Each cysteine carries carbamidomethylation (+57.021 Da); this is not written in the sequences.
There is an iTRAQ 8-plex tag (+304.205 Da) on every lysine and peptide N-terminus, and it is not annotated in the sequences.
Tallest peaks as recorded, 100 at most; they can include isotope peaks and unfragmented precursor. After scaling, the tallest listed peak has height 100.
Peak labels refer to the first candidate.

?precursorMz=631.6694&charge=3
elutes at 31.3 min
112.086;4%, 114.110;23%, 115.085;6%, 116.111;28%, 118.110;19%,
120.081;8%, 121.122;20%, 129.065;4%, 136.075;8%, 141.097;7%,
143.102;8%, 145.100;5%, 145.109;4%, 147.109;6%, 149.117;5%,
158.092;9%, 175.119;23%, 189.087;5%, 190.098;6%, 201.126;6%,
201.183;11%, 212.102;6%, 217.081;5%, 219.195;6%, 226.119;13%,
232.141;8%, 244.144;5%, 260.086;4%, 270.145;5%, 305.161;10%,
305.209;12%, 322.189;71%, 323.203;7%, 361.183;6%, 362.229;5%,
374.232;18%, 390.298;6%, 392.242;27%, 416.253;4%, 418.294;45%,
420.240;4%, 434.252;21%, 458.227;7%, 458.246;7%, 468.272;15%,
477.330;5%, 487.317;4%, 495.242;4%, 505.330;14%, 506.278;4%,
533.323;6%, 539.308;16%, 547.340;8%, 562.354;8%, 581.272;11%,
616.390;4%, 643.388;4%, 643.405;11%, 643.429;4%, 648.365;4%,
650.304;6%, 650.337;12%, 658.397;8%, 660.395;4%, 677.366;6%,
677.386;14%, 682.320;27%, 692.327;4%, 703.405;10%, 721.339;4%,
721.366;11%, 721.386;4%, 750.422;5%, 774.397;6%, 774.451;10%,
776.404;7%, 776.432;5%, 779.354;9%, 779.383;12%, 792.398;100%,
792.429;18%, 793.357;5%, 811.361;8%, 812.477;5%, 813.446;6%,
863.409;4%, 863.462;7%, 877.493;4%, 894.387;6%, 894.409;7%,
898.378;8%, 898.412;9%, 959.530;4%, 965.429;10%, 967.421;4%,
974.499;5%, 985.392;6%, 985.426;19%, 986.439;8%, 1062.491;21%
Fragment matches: [(112.09, "imm R-NH3"), (114.11, "tag reporter"), (116.11, "tag reporter"), (118.11, "tag reporter"), (121.12, "tag reporter"), (158.09, "y1-NH3"), (175.12, "y1"), (232.14, "y2"), (616.39, "y6"), (650.34, "b3"), (703.41, "y7"), (721.37, "b4"), (774.40, "b5-H2O"), (774.45, "y8"), (792.40, "b5"), (959.53, "y10")]
Leading candidate: TEDAAAAGQASSLLAGR
ID confidence: very high, 99%
Modified residues: only the fixed ones
Calculated monoisotopic mass: 1891.9906 Da
Precursor mass error: -2.2 ppm
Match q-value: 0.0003
Taxon: Felis catus
Observed mass: 1891.986 Da
Order not shown by the fragments: T1-D3, G8-Q9, S12-A15

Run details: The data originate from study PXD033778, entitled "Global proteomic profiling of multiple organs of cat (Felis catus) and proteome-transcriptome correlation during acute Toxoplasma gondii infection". Sampled organism(s): Felis catus. Conditions of this sample: time: 7 days post-infection. Cleaved with trypsin. The experiment used TripleTOF 5600 as its mass spectrometer.